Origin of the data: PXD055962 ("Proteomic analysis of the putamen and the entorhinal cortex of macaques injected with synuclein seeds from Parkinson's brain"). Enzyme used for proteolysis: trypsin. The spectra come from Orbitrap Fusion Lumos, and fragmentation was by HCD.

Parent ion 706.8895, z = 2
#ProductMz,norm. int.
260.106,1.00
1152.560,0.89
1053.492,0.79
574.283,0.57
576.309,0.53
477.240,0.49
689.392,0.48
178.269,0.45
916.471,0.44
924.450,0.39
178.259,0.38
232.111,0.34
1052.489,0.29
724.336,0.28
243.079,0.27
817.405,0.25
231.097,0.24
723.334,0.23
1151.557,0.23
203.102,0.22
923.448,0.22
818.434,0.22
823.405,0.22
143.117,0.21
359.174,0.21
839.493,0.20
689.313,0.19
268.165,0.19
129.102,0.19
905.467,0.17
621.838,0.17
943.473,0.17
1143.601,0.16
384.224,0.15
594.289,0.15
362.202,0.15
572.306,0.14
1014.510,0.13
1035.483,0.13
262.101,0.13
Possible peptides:
1. GIVNIVKDPDASGK - confident
Formula: C61H105N17O21
Theoretical neutral mass: 1411.7671 Da
Precursor mass error: -1.9 ppm
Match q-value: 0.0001
From protein: NADH dehydrogenase [ubiquinone] 1 alpha subcomplex subunit 9, mitochondrial (NDUFA9, A0A096MT44)
Location: 248-261
Precursor neutral mass: 1411.764 Da
Order taken from the database: G1-I2, P9-D10, A11-K14
Peak identities: 574.283: y6, 916.471: y9, 817.405: y8, 143.117: a2, 839.493: b8, 689.313: y7, 129.102: y1-H2O, 621.838: y12(2+), 1143.601: y11, 384.224: b4, 362.202: y4, 572.306: y11(2+)
Probably co-isolated: TEELNKEVASNSELVQSSR (3+, m/z 707.35): 231.097: b2, 477.240: y4, 576.309: y5, 689.392: y6, 818.434: y7, 905.467: y8, 943.473: b8, 1014.510: b9